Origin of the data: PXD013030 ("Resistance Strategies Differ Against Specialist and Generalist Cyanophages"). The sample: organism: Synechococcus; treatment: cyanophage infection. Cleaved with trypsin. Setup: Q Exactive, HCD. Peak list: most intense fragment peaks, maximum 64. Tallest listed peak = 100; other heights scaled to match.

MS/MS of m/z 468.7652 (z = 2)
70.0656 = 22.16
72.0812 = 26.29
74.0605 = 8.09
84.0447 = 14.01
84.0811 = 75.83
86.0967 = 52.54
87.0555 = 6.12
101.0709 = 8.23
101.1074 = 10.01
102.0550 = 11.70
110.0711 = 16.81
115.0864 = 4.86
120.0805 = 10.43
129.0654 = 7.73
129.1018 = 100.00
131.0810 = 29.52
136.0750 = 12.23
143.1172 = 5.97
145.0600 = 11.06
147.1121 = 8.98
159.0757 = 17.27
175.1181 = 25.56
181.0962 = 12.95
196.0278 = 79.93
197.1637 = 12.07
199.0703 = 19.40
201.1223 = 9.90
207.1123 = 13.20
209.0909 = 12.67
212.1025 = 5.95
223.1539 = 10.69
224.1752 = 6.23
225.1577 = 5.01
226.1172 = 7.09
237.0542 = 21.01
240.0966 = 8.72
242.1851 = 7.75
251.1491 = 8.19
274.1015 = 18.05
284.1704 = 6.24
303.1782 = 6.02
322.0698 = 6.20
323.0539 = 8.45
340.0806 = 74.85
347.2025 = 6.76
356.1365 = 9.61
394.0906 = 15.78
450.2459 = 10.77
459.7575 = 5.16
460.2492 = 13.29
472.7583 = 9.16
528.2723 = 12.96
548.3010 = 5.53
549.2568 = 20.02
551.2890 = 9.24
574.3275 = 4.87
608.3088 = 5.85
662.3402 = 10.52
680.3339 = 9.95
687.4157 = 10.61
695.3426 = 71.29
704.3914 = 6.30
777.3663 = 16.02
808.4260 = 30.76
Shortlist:
- KLSGTQFR [99%]
Mods: none
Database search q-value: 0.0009
Measured neutral mass: 935.516 Da
Order not shown by the fragments: Q6-F7
What each peak is:
74.0605 immonium T
84.0447 immonium Q-NH3
84.0811 immonium K-NH3
86.0967 immonium L/I
101.0709 immonium Q
101.1074 a1
120.0805 immonium F
175.1181 y1
224.1752 b2-H2O
225.1577 b2-NH3
242.1851 b2
450.2459 y3
459.7575 precursor-H2O 2+
460.2492 precursor-NH3 2+
551.2890 y4
608.3088 y5
695.3426 y6
808.4260 y7